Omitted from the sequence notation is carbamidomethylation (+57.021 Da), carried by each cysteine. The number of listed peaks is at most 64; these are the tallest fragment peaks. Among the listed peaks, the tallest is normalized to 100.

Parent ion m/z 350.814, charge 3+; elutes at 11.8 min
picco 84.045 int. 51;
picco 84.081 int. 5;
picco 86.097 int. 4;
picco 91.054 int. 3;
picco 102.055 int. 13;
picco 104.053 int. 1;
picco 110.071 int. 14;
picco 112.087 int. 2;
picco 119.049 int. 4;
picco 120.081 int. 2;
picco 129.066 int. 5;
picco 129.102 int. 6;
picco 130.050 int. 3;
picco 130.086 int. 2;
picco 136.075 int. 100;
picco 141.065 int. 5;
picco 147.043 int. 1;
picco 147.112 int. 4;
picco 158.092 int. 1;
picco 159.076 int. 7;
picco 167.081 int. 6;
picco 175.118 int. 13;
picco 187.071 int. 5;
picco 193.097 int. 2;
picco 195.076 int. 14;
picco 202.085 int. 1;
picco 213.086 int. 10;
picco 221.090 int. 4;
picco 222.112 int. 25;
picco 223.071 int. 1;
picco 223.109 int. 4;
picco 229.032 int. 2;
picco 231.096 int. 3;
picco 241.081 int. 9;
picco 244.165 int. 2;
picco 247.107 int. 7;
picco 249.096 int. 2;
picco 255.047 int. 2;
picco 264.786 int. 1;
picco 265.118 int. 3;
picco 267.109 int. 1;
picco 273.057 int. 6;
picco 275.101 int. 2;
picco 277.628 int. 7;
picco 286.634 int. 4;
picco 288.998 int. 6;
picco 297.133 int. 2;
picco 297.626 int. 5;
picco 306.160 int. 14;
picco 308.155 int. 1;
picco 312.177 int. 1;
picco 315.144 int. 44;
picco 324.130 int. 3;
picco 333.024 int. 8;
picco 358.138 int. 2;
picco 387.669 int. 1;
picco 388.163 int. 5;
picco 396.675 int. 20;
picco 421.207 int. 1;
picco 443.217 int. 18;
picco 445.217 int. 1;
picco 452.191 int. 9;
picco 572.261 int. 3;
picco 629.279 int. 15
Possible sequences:
1. EEYGEHMR (near certain, 99%)
Modified residues: none | Monoisotopic mass: 1049.4236 Da | Intensity explained: 75% | Backbone bonds with an ion: 6 of 7 | Protein: Actin-like protein 8 (ACTL8, Q9H568) | Order taken from the database: none
Peak annotations: 84.045 [immonium E-H2O] | 102.055 [a1] | 104.053 [immonium M] | 110.071 [immonium H] | 112.087 [immonium R-NH3] | 136.075 [immonium Y] | 158.092 [y1-NH3] | 159.076 [int. GE-CO] | 175.118 [y1] | 187.071 [int. GE] | 193.097 [int. YG-CO] | 221.090 [int. YG] | 222.112 [y3 2+] | 231.096 [a2] | 241.081 [b2-H2O] | 249.096 [int. EH-H2O] | 264.786 [y6 3+] | 267.109 [int. EH] | 277.628 [y4-H2O 2+] | 286.634 [y4 2+] | 306.160 [y2] | 315.144 [y5 2+] | 324.130 [int. GEH] | 387.669 [y6-H2O 2+] | 388.163 [y6-NH3 2+] | 396.675 [y6 2+] | 443.217 [y3] | 452.191 [y7-H2O 2+] | 572.261 [y4] | 629.279 [y5]

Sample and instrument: Organism(s): Homo sapiens. Sample conditions: strain: K562; treatment: none (nuclear proteome); extract: nuclear extract, FASP digest; method: label-free, SAX fractionation; fraction: SAX pH 6. Peptides were generated by digestion with trypsin. The technique used to fragment the peptides was HCD.